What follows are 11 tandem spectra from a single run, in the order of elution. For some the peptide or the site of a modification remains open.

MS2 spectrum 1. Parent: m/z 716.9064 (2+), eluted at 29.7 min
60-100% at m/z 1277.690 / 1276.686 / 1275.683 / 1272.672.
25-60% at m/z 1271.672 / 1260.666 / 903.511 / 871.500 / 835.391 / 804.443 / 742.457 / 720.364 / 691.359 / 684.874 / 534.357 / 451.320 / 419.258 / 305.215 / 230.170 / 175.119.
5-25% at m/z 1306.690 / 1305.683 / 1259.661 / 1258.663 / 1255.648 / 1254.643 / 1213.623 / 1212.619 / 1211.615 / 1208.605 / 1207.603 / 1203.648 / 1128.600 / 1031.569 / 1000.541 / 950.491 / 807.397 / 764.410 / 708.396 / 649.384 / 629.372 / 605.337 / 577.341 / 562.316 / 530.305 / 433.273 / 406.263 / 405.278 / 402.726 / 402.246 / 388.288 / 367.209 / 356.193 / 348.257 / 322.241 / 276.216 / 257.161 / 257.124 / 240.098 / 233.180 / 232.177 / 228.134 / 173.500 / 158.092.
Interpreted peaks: y1+ 175.119 | b4+ 804.443 | b3+ 691.359 | intact tag 305.215 | b5+ 903.511 | y7+ 871.500 | y6+ 742.457 | b1+ 433.273 | y8+ 1000.541 | y2-NH3+ 257.161 | int VQQ 356.193 | b2+ 562.316 | y4+ 530.305 | y3+ 402.246 | y1-NH3+ 158.092 | a1+ 405.278 | parent-NH3++ 708.396 | b6+ 1031.569 | y5+ 629.372
Likeliest peptide: (tmtpro)-QEELVQQVR (almost certain)

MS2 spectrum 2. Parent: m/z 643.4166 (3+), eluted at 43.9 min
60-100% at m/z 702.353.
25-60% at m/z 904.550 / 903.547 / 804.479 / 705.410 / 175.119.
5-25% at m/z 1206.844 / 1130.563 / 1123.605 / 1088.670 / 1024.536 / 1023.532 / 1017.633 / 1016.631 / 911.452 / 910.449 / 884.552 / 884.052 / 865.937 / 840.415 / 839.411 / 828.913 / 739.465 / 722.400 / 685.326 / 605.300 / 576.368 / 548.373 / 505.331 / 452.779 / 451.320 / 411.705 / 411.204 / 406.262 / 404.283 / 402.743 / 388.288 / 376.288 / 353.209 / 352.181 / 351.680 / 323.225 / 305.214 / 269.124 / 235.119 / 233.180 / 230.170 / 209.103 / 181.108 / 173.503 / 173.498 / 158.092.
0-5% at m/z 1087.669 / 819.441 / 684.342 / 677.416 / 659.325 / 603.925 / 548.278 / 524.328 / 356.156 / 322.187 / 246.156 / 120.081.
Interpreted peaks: y1+ 451.320 | intact tag 305.214 | b4+ 722.400 | b1+ 406.262 | y5+ 1206.844 | b8++ 739.465 | y5++ 603.925
Likeliest peptide: (tmtpro)-TSTQPLLK(tmtpro)K(tmtpro) (about even)
Apparently also in the isolation window: (tmtpro)-VTAEVVLAHPGGGSTAR, 3+, precursor 642.70. Ions: y1+ 175.119 | y2+ 246.156 | b2+ 505.331 | y6+ 548.278 | b3+ 576.368 | y7+ 605.300 | y8+ 702.353 | b4+ 705.410 | b5+ 804.479 | y9+ 839.411 | b6+ 903.547 | y10+ 910.449 | b7+ 1016.631 | y11+ 1023.532 | b8+ 1087.669

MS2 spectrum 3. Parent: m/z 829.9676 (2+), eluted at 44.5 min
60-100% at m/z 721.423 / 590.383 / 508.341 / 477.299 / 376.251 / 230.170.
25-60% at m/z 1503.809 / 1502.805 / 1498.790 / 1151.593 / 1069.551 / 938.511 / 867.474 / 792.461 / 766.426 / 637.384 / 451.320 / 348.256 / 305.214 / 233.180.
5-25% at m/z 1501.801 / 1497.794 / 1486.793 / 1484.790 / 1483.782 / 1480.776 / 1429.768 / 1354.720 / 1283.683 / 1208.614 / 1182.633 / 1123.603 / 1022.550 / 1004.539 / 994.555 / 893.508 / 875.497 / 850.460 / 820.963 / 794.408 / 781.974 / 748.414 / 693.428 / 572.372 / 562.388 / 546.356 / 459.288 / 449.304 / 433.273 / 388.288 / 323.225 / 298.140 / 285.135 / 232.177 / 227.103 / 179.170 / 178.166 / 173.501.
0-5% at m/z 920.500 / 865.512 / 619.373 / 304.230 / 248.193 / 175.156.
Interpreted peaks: b1+ 376.251 | y2+ 508.341 | intact tag 305.214 | y3+ 637.384 | y1+ 451.320 | a1+ 348.256 | y4+ 766.426 | b7+ 1151.593 | b5+ 893.508 | b6+ 1022.550 | y8+ 1283.683 | parent-H2O++ 820.963 | b8+ 1208.614 | b6-H2O+ 1004.539 | b5-H2O+ 875.497 | a6+ 994.555 | a7+ 1123.603 | y4-H2O+ 748.414 | a5+ 865.512 | y3-H2O+ 619.373
Likeliest peptide: (tmtpro)-AFLQEEEGK(tmtpro) (more likely than not)

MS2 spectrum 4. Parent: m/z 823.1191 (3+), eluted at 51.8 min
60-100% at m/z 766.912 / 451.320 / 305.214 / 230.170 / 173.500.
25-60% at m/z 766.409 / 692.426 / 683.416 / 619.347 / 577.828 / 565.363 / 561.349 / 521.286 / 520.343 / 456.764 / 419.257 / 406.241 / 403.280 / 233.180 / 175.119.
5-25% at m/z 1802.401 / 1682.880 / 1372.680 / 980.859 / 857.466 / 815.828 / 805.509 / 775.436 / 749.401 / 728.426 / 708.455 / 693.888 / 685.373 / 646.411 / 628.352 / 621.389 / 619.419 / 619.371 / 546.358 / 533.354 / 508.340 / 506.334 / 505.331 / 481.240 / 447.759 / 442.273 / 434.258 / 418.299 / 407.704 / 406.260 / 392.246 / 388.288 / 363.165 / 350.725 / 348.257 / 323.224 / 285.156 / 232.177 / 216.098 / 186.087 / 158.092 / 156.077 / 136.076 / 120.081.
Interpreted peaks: y1+ 451.320 | intact tag 305.214 | b6++ 521.286 | y2+ 565.363 | b5++ 456.764 | b4++ 406.241 | b7++ 577.828 | b3+ 683.416 | b8-H2O++ 619.347 | b1+ 418.299 | b10++ 749.401 | y3+ 728.426 | b5-H2O++ 447.759 | y4+ 857.466 | b2+ 546.358 | b9++ 685.373 | immonium Y 136.076 | b8++ 628.352
Likeliest peptide: (tmtpro)-LQHQTELTNQLEYNK(tmtpro) (almost certain)

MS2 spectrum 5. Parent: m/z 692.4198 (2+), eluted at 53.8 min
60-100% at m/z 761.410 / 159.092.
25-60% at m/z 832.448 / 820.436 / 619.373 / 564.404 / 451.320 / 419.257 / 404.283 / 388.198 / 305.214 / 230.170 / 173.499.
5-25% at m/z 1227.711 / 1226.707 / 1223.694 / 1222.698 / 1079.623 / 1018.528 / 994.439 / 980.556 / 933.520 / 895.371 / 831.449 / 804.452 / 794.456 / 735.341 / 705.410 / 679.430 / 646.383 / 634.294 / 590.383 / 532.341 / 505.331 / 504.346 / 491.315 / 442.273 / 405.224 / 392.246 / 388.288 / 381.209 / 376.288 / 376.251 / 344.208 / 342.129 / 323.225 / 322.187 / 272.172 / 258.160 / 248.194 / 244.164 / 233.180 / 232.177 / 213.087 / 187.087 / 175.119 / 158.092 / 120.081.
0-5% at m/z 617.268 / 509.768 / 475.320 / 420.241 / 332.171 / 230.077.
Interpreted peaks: b1+ 404.283 | intact tag 305.214 | y1+ 451.320 | b5+ 820.436 | y2+ 564.404 | y6+ 980.556 | a1+ 376.288 | b4+ 705.410 | b2+ 491.315 | y3+ 679.430 | y4+ 794.456 | b6+ 933.520 | b3+ 590.383
Likeliest peptide: (tmtpro)-VSVDDLK(tmtpro) (highly likely)

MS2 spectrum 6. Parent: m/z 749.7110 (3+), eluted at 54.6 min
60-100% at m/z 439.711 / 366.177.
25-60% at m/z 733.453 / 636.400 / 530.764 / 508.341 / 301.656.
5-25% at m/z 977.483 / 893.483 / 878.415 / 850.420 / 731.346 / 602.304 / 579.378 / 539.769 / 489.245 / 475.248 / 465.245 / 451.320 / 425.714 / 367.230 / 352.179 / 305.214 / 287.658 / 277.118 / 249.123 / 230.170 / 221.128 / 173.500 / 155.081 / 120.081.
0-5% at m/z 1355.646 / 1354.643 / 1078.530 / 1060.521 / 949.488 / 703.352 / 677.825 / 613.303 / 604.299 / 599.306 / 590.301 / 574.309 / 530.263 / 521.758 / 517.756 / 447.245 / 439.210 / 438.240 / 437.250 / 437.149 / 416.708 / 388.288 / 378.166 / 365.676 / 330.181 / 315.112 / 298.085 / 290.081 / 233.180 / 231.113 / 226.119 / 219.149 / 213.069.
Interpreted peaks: b3++ 366.177 | b4++ 439.711 | y5+ 733.453 | b6-H2O++ 530.764 | y2+ 508.341 | y4+ 636.400 | b2++ 301.656 | b3+ 731.346 | b5++ 489.245 | y5++ 367.230 | y3+ 579.378 | b4+ 878.415 | b2+ 602.304 | b1+ 465.245 | int TF-CO 221.128 | y1+ 451.320 | int TF 249.123 | b5+ 977.483 | int PG 155.081 | immonium F 120.081 | b6++ 539.769 | y6+ 893.483 | int EF 277.118 | a4+ 850.420 | intact tag 305.214 | int PGA 226.119 | int C(cam)PG 315.112 | a5+ 949.488 | a2+ 574.309 | b6-H2O+ 1060.521 | int EC(cam) 290.081 | b8++ 677.825 | a3+ 703.352 | b7++ 613.303 | int FEC(cam) 437.149 | int TFE 378.166 | int TF-H2O 231.113 | b7-H2O++ 604.299 | a1+ 437.250 | y6++ 447.245 | b6+ 1078.530 | b8+ iso1 1355.646 | b8+ 1354.643
Likeliest peptide: (tmtpro)-C(cam)HEFVTFEC(cam)PGAGK(tmtpro) (almost certain)

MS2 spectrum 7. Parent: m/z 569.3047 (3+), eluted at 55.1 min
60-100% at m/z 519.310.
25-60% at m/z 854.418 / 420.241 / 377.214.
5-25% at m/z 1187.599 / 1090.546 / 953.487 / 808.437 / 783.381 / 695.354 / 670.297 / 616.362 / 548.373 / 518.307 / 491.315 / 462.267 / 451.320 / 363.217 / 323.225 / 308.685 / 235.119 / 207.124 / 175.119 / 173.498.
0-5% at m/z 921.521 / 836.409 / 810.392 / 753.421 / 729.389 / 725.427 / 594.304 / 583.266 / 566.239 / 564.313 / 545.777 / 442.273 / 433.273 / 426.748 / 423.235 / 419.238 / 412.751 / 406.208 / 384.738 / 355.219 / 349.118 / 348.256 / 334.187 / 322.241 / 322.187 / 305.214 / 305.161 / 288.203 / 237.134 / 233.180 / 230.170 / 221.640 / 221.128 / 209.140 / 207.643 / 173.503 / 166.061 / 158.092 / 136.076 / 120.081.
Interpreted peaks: b2+ 519.310 | y7+ 854.418 | b1+ 420.241 | b4++ 377.214 | y8+ 953.487 | b3+ 616.362 | y6+ 783.381 | y1+ 175.119 | y5+ 670.297 | int PH 235.119 | a2+ 491.315 | int PH-CO 207.124 | b6++ 462.267 | y9+ 1090.546 | y10+ 1187.599 | int PHVAL 518.307 | intact tag 305.214 | b5++ 426.748 | immonium F 120.081 | y1-NH3+ 158.092 | y2-NH3+ 305.161 | int VPH 334.187 | y4+ 583.266 | int HV-CO 209.140 | y9++ 545.777 | b4+ 753.421 | y2+ 322.187 | y7-H2O+ 836.409 | int HV 237.134 | y3+ 423.235 | y4-NH3+ 566.239 | y3-NH3+ 406.208 | y10++ 594.304 | int SC(cam)T 349.118 | a4+ 725.427
Likeliest peptide: (tmtpro)-DVPHVALSC(cam)TFR (almost certain)

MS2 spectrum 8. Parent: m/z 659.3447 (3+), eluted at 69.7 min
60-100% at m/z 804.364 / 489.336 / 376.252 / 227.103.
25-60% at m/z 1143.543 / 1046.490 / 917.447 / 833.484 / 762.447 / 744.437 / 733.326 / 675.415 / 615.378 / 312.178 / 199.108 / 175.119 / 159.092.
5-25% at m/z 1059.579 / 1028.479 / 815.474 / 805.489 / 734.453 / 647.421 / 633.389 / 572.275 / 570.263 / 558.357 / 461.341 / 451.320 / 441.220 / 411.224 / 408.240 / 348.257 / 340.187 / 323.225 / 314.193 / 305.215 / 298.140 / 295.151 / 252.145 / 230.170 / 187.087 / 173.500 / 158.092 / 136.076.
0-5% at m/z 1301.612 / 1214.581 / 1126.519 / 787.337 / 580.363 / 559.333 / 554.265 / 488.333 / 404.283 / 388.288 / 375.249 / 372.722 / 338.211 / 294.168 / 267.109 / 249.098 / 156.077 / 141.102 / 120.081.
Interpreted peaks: b2+ 489.336 | b1+ 376.252 | int PE 227.103 | y6+ 804.364 | b4-H2O+ 744.437 | y9+ 1143.543 | y2+ 312.178 | y5+ 733.326 | y7+ 917.447 | int PE-CO 199.108 | b4+ 762.447 | y1+ 175.119 | immonium W 159.092 | b3+ 675.415 | b5+ 833.484 | y8+ 1046.490 | int PEL 340.187 | y4+ 570.263 | y3+ 441.220 | b5-H2O+ 815.474 | a1+ 348.257 | intact tag 305.215 | a2+ 461.341 | immonium Y 136.076 | y2-NH3+ 295.151 | a3+ 647.421 | b7+ 1059.579 | y9++ 572.275 | int APEL 411.224 | a5+ 805.489 | int APE 298.140 | y8-H2O+ 1028.479 | y1-NH3+ 158.092 | a4+ 734.453 | y2-H2O+ 294.168 | y9-NH3+ 1126.519 | int EH-H2O 249.098 | y10+ 1214.581 | int EH 267.109 | y6-NH3+ 787.337 | y11+ 1301.612
Likeliest peptide: (tmtpro)-AIWSAPELAYEEHR (almost certain)

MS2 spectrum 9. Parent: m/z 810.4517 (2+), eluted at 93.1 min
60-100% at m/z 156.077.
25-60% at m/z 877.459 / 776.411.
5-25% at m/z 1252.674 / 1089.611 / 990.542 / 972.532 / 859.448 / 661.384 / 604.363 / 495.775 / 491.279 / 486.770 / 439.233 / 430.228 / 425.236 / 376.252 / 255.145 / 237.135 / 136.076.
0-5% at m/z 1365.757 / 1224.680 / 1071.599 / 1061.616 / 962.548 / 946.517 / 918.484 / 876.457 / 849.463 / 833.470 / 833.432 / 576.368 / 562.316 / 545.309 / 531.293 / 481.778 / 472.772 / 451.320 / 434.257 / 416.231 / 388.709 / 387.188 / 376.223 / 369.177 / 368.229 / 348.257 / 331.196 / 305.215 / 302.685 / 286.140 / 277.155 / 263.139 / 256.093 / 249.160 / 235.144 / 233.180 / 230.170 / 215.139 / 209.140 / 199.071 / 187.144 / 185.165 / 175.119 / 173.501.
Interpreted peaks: y1+ 156.077 | b6+ 877.459 | b5+ 776.411 | y2+ 255.145 | b7+ 990.542 | b8+ 1089.611 | b6-H2O+ 859.448 | b2+ 491.279 | immonium Y 136.076 | b3+ 604.363 | b9+ 1252.674 | b7-H2O+ 972.532 | b1+ 376.252 | b4+ 661.384 | y2-H2O+ 237.135 | y3+ 368.229 | a7+ 962.548 | int VY 263.139 | int YL-CO 249.160 | int YL 277.155 | y4+ 531.293 | intact tag 305.215 | int VY-CO 235.144 | int IVY 376.223 | a1+ 348.257 | a6+ 849.463 | int TI-CO 187.144 | b10+ 1365.757 | a9+ 1224.680 | a8+ 1061.616 | int IGDT 387.188 | a3+ 576.368 | int TI 215.139 | b8-H2O+ 1071.599 | int DIG 286.140
Likeliest peptide: (tmtpro)-ADIGDTIVYLVH (almost certain)

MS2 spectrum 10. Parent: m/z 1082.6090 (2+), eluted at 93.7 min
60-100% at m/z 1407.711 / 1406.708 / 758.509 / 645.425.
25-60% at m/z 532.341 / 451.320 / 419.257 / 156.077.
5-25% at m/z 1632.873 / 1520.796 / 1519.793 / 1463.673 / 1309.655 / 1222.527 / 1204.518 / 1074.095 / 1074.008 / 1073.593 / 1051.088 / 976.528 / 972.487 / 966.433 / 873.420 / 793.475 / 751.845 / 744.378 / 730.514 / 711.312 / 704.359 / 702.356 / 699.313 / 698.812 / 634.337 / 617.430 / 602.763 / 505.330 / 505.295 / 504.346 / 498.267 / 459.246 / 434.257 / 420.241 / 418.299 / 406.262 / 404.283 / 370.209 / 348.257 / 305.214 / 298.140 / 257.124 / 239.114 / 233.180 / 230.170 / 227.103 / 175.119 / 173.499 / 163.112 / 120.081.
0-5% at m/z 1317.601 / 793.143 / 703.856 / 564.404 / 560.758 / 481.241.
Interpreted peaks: b3+ 645.425 | y12+ iso1 1407.711 | y12+ 1406.708 | b4+ 758.509 | b2+ 532.341 | b1+ 419.257 | intact tag 305.214 | y13+ iso1 1520.796 | y1+ 175.119 | y13+ 1519.793 | a3+ 617.430 | parent-NH3++ 1074.095 | a2+ 504.346 | y12++ iso1 704.359 | a4+ 730.514 | y11+ 1309.655 | y14+ 1632.873 | y12++ 703.856
Likeliest peptide: (tmtpro)-NLIIPPSYLTSINQMR (highly likely)

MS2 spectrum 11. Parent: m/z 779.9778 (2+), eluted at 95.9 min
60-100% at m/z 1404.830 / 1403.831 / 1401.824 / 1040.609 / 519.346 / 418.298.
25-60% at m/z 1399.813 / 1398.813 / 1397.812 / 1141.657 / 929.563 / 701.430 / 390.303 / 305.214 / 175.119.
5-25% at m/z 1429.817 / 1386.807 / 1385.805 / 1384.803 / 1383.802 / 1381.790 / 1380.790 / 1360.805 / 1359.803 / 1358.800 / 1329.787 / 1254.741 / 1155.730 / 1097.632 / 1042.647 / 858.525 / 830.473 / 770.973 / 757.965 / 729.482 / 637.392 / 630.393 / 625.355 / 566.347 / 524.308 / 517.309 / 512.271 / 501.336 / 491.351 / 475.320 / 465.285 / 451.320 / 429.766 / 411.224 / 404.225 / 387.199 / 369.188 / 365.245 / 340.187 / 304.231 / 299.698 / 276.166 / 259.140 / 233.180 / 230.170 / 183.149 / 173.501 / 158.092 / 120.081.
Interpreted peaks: b1+ 418.298 | y9+ 1040.609 | b2+ 519.346 | y6+ 701.430 | y10+ 1141.657 | y1+ 175.119 | a1+ 390.303 | intact tag 305.214 | b6+ 929.563 | int PLEA 411.224 | int PLE 340.187 | b7+ 1042.647 | b5+ 858.525 | b4+ 729.482 | int PLEAL 524.308 | y2+ 276.166 | y2-NH3+ 259.140 | y1-NH3+ 158.092 | y7+ 830.473 | y4+ 517.309 | b2-H2O+ 501.336 | a2+ 491.351 | y3+ 404.225 | int PLEALL 637.392 | parent-H2O++ 770.973 | y3-NH3+ 387.199 | y5+ 630.393 | b8+ 1155.730
Likeliest peptide: (tmtpro)-LTPLEALLQTR (almost certain)

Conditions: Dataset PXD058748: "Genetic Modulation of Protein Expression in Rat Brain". The specimen is from Rattus norvegicus. Sample conditions: material: whole brain. enzyme=trypsin. MS2 spectra: HCD, acquired on Orbitrap Fusion.